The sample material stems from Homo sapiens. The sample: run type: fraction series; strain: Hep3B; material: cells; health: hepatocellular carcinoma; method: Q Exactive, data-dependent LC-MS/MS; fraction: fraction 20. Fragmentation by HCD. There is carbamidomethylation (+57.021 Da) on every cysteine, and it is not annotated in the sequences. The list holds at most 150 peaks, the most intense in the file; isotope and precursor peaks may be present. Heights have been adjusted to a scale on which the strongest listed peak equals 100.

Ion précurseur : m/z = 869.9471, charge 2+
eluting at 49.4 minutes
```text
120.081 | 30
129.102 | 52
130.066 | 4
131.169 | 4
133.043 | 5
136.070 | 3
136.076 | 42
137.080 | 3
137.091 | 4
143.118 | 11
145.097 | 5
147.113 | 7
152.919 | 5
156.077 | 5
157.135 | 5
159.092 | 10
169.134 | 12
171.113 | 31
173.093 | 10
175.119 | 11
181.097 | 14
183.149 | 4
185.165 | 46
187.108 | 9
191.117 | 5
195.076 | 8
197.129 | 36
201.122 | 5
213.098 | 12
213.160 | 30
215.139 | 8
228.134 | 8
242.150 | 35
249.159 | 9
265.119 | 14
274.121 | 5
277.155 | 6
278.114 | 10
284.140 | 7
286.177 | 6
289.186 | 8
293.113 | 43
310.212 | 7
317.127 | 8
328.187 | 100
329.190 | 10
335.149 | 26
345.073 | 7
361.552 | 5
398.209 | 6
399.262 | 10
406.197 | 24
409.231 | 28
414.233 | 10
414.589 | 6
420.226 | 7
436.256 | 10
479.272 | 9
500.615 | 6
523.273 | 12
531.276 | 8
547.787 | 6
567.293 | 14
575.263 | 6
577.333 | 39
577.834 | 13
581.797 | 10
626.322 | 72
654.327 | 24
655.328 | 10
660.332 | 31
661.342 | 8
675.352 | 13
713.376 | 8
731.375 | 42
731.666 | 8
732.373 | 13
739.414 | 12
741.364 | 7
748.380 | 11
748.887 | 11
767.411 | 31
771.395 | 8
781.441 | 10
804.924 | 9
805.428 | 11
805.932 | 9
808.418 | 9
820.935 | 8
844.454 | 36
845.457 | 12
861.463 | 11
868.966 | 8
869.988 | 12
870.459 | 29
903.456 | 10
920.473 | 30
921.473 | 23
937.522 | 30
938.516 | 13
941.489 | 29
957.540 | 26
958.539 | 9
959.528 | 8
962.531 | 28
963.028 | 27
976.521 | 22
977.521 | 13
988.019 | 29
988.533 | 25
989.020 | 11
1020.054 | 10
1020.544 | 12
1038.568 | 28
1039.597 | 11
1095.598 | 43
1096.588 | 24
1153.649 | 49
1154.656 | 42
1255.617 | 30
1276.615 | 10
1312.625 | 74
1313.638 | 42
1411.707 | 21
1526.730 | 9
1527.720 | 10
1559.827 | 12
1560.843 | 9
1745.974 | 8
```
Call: VLDVGCGTGILSMFAAK
Conf.: 0.99
PTMs: only the fixed ones
Precursor mass error: +0.2 ppm
Bond coverage: 13 of 16
Neutral mass: 1737.880 Da
Fragment assignments:
ion	m/z
y1	147.11
y3	289.19
y4	436.26
y5	567.29
y6	654.33
y7	767.41
y9	937.52
y10	1038.57
y11	1095.60
y12	1255.62
y13	1312.63
y14	1411.71
y15	1526.73
b2	213.16
b3	328.19
y1-H2O	129.10
y2-NH3	201.12
a2	185.17
internal VGC	317.13
F immonium	120.08
C(cam) immonium	133.04
b3 M+1	329.19
y6 M+1	655.33
y13 M+1	1313.64